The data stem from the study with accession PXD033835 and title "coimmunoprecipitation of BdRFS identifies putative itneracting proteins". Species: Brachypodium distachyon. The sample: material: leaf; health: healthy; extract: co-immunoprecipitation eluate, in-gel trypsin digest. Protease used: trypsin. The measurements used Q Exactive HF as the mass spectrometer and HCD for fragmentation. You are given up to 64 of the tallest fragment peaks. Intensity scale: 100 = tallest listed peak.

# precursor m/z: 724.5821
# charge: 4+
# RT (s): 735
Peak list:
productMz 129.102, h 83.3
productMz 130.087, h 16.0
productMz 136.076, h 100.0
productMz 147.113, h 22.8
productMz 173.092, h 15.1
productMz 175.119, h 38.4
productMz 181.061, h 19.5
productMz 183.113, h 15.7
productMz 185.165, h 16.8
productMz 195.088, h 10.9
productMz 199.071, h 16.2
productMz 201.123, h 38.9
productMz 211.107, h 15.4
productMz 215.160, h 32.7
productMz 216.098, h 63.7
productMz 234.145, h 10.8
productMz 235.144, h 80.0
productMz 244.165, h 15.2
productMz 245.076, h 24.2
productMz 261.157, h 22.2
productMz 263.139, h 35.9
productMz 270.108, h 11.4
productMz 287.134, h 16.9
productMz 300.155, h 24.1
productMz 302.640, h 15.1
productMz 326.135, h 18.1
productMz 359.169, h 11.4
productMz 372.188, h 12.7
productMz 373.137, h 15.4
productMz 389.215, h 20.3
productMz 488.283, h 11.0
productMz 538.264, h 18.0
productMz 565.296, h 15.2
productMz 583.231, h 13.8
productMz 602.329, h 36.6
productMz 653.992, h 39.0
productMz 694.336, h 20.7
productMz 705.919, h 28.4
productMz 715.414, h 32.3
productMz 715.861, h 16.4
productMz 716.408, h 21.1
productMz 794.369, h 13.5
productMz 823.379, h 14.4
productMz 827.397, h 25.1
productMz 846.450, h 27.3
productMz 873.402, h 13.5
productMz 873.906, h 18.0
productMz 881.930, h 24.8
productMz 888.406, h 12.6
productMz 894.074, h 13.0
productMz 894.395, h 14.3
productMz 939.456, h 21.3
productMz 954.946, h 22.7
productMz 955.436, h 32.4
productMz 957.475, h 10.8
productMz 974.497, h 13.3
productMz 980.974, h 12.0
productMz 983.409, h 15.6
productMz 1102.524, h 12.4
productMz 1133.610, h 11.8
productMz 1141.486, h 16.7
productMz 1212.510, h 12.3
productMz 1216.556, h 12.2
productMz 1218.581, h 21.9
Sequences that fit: no peptide assigned
Observed mass: 2894.299 Da